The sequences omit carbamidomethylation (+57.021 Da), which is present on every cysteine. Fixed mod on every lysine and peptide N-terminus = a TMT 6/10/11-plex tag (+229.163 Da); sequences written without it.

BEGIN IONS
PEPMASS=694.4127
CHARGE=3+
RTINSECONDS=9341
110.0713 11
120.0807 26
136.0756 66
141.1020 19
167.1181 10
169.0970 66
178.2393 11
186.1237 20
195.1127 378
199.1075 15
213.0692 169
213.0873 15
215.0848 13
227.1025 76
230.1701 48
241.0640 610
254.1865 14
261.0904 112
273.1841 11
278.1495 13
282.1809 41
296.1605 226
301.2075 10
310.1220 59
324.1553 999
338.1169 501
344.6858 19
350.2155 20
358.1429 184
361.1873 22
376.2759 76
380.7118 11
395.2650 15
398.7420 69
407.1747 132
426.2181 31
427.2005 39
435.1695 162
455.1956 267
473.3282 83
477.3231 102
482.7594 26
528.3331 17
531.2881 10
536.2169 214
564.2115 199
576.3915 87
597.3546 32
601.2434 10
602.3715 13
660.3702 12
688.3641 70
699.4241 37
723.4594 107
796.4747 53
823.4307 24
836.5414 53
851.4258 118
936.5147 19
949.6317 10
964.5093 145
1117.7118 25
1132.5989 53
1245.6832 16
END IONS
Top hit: ALNCYLPAIIFVTK
Confidence: high, 99%
Modifications: only the fixed ones | Precursor mass error: +0.1 ppm | Share of listed intensity explained: 18% | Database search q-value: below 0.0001 | Protein: C-C motif chemokine (CCL16, A0ABI7YZ07) | Organism: Felis catus
Peaks accounted for:
b6	964.5093
b5	851.4258
y4	723.4594
y2	477.3231
y3	576.3915
y1	376.2759
b4	688.3641
Imm-Y	136.0756
b8	1132.5989
y5	836.5414
cleaved tag	230.1701
Imm-F	120.0807
y8	1117.7118
a5	823.4307
a6	936.5147
b3	528.3331
b9	1245.6832
a4	660.3702
y6	949.6317
b1	301.2075

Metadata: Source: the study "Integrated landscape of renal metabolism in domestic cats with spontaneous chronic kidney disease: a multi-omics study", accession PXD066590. The material is from Felis catus. Sample conditions: material: kidney medulla. Proteins were subjected to digestion with trypsin. The mass spectrometer used for acquisition was Orbitrap Fusion Lumos.